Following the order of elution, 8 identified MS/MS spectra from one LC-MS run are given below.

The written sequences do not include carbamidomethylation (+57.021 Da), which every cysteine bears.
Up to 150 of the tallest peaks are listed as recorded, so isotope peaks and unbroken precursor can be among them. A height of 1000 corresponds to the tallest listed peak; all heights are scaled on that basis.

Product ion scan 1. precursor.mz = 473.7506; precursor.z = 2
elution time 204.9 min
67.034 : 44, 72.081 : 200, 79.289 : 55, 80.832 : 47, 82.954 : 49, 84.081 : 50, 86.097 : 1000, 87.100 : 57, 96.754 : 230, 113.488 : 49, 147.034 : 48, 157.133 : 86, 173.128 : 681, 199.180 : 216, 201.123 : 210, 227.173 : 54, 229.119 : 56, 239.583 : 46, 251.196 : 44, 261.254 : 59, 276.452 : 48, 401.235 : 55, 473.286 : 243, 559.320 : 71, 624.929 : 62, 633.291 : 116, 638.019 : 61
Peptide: TVISENQR
Confidence in the match: probable
Chemical formula: C38H67N13O15
Precursor neutral mass: 945.487 Da
Annotation:
m/z 86.097: Imm-L/I
m/z 173.128: a2
m/z 201.123: b2
m/z 72.081: Imm-V
m/z 633.291: y5
m/z 87.100: Imm-L/I isotope
m/z 401.235: b4

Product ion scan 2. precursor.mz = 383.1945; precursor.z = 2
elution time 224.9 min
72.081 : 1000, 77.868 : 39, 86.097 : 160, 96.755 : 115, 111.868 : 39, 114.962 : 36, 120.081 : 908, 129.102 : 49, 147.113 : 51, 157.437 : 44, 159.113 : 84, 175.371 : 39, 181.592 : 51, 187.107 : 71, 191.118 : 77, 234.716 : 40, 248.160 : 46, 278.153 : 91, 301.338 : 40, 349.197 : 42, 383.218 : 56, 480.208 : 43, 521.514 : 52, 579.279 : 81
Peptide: VSVSDMK
Confidence in the match: probable
Chemical formula: C31H56N8O12S
Precursor neutral mass: 764.374 Da
Annotation:
m/z 72.081: Imm-V
m/z 278.153: y2
m/z 159.113: a2
m/z 579.279: y5
m/z 187.107: b2
m/z 147.113: y1
m/z 129.102: y1-H2O
m/z 480.208: y4

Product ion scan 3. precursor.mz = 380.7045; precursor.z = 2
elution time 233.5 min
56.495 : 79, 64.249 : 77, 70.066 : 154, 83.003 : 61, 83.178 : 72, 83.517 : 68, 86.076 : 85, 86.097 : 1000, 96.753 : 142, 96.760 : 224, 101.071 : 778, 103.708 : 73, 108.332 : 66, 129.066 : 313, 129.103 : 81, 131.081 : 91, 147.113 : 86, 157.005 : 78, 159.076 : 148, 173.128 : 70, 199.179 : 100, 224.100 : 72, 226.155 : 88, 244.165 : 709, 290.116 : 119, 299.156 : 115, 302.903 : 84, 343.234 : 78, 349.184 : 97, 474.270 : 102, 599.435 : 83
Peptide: GASAMVPK
Confidence in the match: confident
Chemical formula: C32H57N9O10S
Precursor neutral mass: 759.394 Da
Annotation:
m/z 101.071: a2
m/z 244.165: y2
m/z 129.066: b2
m/z 70.066: Imm-P
m/z 159.076: internal AS
m/z 290.116: internal SAM
m/z 474.270: y4
m/z 131.081: internal AS-CO
m/z 226.155: y2-H2O
m/z 147.113: y1
m/z 129.103: y1-H2O
m/z 343.234: y3

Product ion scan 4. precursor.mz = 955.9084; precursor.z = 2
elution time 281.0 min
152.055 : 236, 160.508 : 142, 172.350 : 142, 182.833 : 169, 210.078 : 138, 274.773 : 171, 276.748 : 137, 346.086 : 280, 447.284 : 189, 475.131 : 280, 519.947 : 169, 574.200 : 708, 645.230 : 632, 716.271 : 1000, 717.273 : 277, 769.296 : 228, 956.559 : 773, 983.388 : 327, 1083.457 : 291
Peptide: [Acetyl]-SDDDVAALVVDNGSGM[Oxidation]CK
Confidence in the match: probable
Chemical formula: C75H123N21O33S2
Precursor neutral mass: 1909.802 Da
Annotation:
m/z 716.271: b7
m/z 574.200: b5
m/z 645.230: b6
m/z 983.388: y9
m/z 346.086: internal DDD
m/z 475.131: b4
m/z 717.273: b7 isotope
m/z 769.296: y7

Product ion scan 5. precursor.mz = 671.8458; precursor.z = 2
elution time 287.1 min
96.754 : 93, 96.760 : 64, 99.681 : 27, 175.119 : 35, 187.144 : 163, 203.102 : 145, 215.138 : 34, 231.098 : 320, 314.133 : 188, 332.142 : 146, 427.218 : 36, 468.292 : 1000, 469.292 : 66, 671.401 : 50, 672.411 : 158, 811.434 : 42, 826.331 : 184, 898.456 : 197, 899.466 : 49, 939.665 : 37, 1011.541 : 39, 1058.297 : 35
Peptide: TETLSVEDPPVR
Confidence in the match: confident
Chemical formula: C57H95N15O22
Precursor neutral mass: 1341.677 Da
Annotation:
m/z 468.292: y4
m/z 231.098: b2
m/z 898.456: y8
m/z 314.133: b3-H2O
m/z 187.144: internal TL-CO
m/z 332.142: b3
m/z 203.102: a2
m/z 469.292: y4 isotope
m/z 899.466: y8 isotope
m/z 811.434: y7
m/z 1011.541: y9
m/z 427.218: b4-H2O
m/z 175.119: y1
m/z 215.138: internal TL

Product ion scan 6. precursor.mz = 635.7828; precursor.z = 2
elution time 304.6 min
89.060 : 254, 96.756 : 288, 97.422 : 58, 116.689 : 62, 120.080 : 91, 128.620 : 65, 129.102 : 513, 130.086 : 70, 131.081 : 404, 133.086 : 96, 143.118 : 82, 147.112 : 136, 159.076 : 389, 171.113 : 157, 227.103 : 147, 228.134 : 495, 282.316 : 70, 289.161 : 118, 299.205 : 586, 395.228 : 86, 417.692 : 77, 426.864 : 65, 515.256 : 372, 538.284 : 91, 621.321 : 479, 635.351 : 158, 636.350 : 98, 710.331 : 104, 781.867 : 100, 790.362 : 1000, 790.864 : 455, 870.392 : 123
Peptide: SADNFDPEFTK
Confidence in the match: probable
Chemical formula: C56H79N13O21
Precursor neutral mass: 1269.551 Da
Annotation:
m/z 129.102: y1-H2O
m/z 621.321: y5
m/z 131.081: a2
m/z 159.076: b2
m/z 147.112: y1
m/z 120.080: Imm-F
m/z 395.228: y3
m/z 130.086: y1-NH3

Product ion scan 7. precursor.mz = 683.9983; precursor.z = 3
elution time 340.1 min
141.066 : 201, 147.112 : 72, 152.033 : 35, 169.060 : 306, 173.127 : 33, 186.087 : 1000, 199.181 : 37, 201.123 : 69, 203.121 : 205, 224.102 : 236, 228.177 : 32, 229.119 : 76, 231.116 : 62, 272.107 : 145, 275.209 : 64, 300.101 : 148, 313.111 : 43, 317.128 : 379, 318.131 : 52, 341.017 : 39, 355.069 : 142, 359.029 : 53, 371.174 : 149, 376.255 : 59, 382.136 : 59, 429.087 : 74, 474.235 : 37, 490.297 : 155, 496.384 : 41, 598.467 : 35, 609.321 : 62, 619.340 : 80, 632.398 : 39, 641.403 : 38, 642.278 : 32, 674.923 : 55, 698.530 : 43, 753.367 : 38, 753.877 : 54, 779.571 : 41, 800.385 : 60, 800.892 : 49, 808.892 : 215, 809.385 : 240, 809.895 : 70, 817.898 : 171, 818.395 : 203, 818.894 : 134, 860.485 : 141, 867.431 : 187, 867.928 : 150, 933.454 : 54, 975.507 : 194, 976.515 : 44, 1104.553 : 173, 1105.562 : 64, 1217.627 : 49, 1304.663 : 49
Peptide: ANMVEGSGSLEDQLENTKK
Confidence in the match: confident
Chemical formula: C83H140N24O34S
Precursor neutral mass: 2048.973 Da
Annotation:
m/z 186.087: b2
m/z 317.128: b3
m/z 169.060: b2-NH3
m/z 809.385: y15-NH3++
m/z 808.892: y15-H2O++
m/z 203.121: internal MV-CO
m/z 818.395: y15++ isotope
m/z 975.507: y8
m/z 867.431: y16++
m/z 1104.553: y9
m/z 817.898: y15++
m/z 490.297: y4
m/z 867.928: y16++ isotope
m/z 300.101: b3-NH3
m/z 860.485: y7
m/z 818.894: y15++ 2nd isotope
m/z 619.340: y5
m/z 229.119: internal VE
m/z 147.112: y1
m/z 201.123: internal SL
m/z 275.209: y2
m/z 1105.562: y9 isotope
m/z 609.321: y10++
m/z 231.116: internal MV
m/z 376.255: y3
m/z 318.131: b3 isotope
m/z 1304.663: y11
m/z 1217.627: y10
m/z 976.515: y8 isotope
m/z 753.367: y14++
m/z 173.127: internal SL-CO

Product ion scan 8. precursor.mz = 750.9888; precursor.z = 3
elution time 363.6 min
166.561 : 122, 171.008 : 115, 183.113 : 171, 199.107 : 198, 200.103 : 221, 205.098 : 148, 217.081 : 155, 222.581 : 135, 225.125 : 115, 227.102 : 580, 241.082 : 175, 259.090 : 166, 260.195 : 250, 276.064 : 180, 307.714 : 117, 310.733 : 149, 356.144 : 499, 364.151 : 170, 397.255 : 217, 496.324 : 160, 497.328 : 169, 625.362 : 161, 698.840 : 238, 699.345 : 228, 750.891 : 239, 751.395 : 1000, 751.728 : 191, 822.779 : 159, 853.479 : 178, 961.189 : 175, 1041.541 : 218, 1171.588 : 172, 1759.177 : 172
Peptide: CDSEFDTPEEGMEVEVHIK
Confidence in the match: probable
Chemical formula: C94H143N23O37S2
Precursor neutral mass: 2249.945 Da
Annotation:
m/z 356.144: internal PEE
m/z 260.195: y2
m/z 698.840: y12++
m/z 699.345: y12++ isotope
m/z 1041.541: y9
m/z 397.255: y3
m/z 276.064: b2
m/z 853.479: y7
m/z 364.151: internal SEF
m/z 625.362: y5
m/z 496.324: y4

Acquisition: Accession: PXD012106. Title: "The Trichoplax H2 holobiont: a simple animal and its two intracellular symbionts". The sample is from Trichoplax sp. H2. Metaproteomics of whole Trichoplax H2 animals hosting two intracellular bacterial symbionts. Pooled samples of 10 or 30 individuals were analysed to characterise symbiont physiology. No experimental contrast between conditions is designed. Experimental condition: material: whole animals. Protein cleavage by trypsin. Spectra were recorded on Q Exactive using HCD fragmentation.